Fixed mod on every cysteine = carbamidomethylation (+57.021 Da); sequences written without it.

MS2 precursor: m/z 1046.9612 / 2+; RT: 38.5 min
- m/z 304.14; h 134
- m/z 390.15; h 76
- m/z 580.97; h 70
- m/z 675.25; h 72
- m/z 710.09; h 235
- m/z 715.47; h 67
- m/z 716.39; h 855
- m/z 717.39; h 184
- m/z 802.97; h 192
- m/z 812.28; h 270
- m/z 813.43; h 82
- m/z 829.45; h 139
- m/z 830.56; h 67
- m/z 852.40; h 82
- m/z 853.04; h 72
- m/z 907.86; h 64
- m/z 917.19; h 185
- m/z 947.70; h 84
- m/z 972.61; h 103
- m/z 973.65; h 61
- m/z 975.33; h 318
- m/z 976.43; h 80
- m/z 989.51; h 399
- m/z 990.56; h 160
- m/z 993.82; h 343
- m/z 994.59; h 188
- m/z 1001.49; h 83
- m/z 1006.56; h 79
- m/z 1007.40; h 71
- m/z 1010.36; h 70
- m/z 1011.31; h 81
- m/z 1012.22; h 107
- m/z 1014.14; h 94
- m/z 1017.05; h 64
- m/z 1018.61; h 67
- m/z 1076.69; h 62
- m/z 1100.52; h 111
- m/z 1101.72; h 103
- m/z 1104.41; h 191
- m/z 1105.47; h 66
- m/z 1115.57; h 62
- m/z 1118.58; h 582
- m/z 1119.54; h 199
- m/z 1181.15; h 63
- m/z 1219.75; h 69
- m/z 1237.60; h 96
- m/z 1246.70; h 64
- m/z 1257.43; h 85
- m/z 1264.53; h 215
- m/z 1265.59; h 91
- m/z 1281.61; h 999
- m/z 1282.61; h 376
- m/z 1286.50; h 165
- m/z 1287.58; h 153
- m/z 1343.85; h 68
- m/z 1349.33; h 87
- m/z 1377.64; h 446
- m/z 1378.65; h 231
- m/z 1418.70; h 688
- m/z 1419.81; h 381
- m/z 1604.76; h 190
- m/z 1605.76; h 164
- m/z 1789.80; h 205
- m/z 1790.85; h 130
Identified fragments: 304.14 = y(2) +ER; 716.39 = y(6); 829.45 = y(7) +I; 989.51 = y(8) +C; 1118.58 = y(9) +E; 1281.61 = y(10) +Y; 1418.70 = y(11) +H; 710.09 = y(11) 2+; 1604.76 = y(12) +W; 802.97 = y(12) 2+; 852.40 = y(13) 2+ +V; 917.19 = y(14) 2+ +E; 390.15 = b(3) +MEE; 675.25 = b(5) +VW; 812.28 = b(6) +H; 975.33 = b(7) +Y; 1104.41 = b(8) +E; 1264.53 = b(9) +C; 1377.64 = b(10) +I; 1789.80 = b(14); 1100.52 = y(9)-H2O; 907.86 = y(14)-H2O 2+; 972.61 = y(15)-H2O 2+ or y(8)-NH3; 717.39 = y(6) isotope; 813.43 = b(6) isotope; 830.56 = y(7) isotope; 976.43 = b(7) isotope; 990.56 = y(8) isotope; 1105.47 = b(8) isotope; 1119.54 = y(9) isotope; 1265.59 = b(9) isotope; 1282.61 = y(10) isotope; 1378.65 = b(10) isotope; 1419.81 = y(11) isotope; 1605.76 = y(12) isotope; 1790.85 = b(14) isotope
Possible peptides:
1. MEEVWHYECIPSIDER (99%)
PTMs: only the fixed ones; Calculated mass: 2091.9030 Da; Precursor mass error: +2.3 ppm; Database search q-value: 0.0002; Protein: BEN domain-containing protein 3 (BEND3, Q5T5X7); Location: 793-808; Taxon: Homo sapiens; Order not fixed by the main ion series: M1-E2, P11-D14, E15-R16

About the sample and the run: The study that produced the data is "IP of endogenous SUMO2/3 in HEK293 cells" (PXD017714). organism=Homo sapiens. Recorded for this sample: strain: HEK293 Flp-In T-REx; material: cells; genotype: tetracycline-inducible BirA*-glucocorticoid receptor (wild type GR); treatment: vehicle (ethanol); time: 2 h; temperature: 37 °C (no heat shock); extract: SUMO2/3 immunoprecipitation. enzyme=trypsin. MS instrument: LTQ Orbitrap Elite | fragmentation: CID. Fragments were measured at unit resolution, so match them within 0.5 m/z.